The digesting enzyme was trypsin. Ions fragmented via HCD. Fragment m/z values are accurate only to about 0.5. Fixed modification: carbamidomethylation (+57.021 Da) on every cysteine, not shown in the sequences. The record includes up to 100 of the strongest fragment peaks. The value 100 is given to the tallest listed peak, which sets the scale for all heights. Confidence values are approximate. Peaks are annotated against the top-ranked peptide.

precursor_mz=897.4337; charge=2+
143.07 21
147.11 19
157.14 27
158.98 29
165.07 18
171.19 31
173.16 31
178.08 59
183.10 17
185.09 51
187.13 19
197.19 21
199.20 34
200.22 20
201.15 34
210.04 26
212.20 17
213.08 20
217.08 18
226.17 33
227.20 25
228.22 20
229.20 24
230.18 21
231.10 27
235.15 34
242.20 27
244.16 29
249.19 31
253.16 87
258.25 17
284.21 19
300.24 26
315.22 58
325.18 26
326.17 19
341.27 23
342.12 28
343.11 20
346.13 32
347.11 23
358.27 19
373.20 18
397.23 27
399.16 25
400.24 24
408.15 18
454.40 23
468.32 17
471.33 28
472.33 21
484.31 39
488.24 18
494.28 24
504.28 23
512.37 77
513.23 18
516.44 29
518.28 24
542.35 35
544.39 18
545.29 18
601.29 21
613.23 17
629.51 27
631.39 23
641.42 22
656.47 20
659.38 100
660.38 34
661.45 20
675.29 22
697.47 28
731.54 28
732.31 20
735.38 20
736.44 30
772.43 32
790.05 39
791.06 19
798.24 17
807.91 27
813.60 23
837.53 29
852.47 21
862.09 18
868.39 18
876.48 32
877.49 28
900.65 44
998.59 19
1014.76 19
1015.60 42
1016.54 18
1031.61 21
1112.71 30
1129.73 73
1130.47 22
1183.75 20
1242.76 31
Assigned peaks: y2+ +FS 253.16, b2+ +DP 213.08, b3+ +E 342.12, b4+ +G 399.16, b5+ +L 512.37, b6+ +F 659.38, b7+ +L 772.43, b8+ +Q 900.65, b9+ +D 1015.60, b10+ +N 1129.73, b11+ +I 1242.76, b5-H2O+ 494.28, b6-H2O+ 641.42, b9-NH3+ 998.59, a2+ 185.09, a6+ 631.39, b5+ isotope 513.23, b6+ isotope 660.38, b9+ isotope 1016.54
Putative IDs:
1. DPEGLFLQDNIVAEFS (prob. 0.99)
Modifications: none
Molecular formula: C81H120N18O28
Error: +0.5 ppm
Cleavages seen: 11 of 15
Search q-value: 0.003
Neutral mass: 1792.853 Da
Cleavage: one end was not made by the enzyme
Stretches of unproven order: D1-P2, V12-E14, F15-S16